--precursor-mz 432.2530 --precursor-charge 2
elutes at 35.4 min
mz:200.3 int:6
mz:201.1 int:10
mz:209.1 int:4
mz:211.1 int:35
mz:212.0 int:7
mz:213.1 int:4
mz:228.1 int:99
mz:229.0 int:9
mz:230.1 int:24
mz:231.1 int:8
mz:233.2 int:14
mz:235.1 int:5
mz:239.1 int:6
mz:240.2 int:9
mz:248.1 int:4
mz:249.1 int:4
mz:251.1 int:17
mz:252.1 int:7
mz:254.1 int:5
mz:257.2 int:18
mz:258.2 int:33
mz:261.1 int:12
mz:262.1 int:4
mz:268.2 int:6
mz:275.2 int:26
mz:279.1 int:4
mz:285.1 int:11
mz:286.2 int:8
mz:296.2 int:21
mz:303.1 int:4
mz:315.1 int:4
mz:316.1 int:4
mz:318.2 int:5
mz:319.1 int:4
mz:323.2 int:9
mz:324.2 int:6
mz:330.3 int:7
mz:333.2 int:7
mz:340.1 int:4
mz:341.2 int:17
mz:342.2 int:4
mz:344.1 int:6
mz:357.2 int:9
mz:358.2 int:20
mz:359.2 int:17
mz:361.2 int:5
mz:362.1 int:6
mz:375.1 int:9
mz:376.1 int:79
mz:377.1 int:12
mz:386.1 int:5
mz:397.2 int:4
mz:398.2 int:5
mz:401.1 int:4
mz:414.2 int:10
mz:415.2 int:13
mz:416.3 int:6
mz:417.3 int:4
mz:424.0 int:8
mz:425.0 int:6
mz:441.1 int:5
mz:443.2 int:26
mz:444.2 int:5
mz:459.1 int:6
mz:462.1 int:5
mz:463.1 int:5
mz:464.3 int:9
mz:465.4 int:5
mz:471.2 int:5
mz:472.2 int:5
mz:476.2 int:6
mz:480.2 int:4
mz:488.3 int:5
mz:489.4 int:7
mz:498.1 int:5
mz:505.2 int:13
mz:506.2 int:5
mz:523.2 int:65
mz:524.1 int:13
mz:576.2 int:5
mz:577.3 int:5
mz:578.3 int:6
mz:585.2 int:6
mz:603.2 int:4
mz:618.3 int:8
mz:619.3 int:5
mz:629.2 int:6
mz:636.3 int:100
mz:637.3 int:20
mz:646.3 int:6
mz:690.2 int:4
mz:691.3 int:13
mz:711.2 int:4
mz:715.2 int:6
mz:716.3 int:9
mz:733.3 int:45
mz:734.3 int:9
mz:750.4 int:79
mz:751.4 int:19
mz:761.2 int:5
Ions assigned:
mz,ion
275.2,y2
376.1,y3
523.2,y4
636.3,y5
750.4,y6
228.1,b2
341.2,b3
488.3,b4
257.2,y2-H2O
358.2,y3-H2O
211.1,b2-NH3
323.2,b3-H2O
377.1,y3 M+1
524.1,y4 M+1
637.3,y5 M+1
751.4,y6 M+1
Proposed peptides:
* LNLFTQK [0.99]
PTMs: none | Precursor error: +0.2 ppm | Intensity explained: 48% | Organism: Bacillus subtilis | Observed mass: 862.491 Da

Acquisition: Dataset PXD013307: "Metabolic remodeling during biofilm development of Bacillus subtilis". Sample source (organism): Bacillus subtilis subsp. subtilis NCIB 3610 = ATCC 6051 = DSM 10. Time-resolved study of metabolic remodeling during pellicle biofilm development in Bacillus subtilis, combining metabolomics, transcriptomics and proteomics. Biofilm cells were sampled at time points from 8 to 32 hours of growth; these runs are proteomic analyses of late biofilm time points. Experimental condition: strain: NCIB 3610; material: pellicle biofilm cells; time: 32 h. Digestion: trypsin. The fragments were produced by HCD. The fragment scans are low resolution (about ±0.5 m/z).